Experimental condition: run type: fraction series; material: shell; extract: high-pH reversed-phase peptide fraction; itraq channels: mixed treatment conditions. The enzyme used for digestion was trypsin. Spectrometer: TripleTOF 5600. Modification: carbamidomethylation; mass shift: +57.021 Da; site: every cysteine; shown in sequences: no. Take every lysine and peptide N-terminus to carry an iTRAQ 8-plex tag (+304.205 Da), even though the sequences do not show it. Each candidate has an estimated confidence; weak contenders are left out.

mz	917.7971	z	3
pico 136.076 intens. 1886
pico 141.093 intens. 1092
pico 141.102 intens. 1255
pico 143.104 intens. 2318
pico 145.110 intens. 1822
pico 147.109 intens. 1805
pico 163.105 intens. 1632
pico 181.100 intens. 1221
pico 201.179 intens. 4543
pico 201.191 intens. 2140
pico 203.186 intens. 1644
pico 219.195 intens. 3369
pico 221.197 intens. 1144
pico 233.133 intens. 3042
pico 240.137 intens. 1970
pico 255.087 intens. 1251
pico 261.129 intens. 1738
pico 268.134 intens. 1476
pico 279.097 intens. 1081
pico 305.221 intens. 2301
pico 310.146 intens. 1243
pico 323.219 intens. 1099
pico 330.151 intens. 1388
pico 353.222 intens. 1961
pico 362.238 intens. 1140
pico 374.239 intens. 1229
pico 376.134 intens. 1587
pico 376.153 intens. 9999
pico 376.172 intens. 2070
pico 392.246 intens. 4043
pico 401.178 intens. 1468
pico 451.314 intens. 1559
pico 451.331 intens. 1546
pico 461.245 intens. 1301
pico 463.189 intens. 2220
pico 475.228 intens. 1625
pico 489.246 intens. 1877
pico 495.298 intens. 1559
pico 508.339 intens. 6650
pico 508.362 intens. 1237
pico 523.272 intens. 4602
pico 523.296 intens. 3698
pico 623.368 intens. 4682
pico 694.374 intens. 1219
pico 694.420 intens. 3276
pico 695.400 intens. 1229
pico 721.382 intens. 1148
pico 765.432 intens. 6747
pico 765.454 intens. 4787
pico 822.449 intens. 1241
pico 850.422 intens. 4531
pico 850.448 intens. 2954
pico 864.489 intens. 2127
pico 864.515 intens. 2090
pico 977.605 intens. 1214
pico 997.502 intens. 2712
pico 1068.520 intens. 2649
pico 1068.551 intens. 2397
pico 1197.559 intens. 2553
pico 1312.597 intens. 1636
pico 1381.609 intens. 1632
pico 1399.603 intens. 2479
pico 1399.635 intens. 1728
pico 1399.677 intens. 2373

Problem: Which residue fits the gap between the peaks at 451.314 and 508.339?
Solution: The distance between the peaks is 57.025, which fits the residue mass of glycine (G), 57.021.

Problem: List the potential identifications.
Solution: SMPTEFAEDSPYDLVAADGK
Match confidence: almost certain, 99%

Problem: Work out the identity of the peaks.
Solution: y1 451.314, y2 508.339, y3 623.368, y5 765.432, y6 864.515, y7 977.605, b1 392.246, b4 721.382, b5 850.422, b6 997.502, b7 1068.520, b8 1197.559, b9 1312.597, b10 1399.635, b10-H2O 1381.609, a2 495.298, int(PYD) 376.153, Y immonium 136.076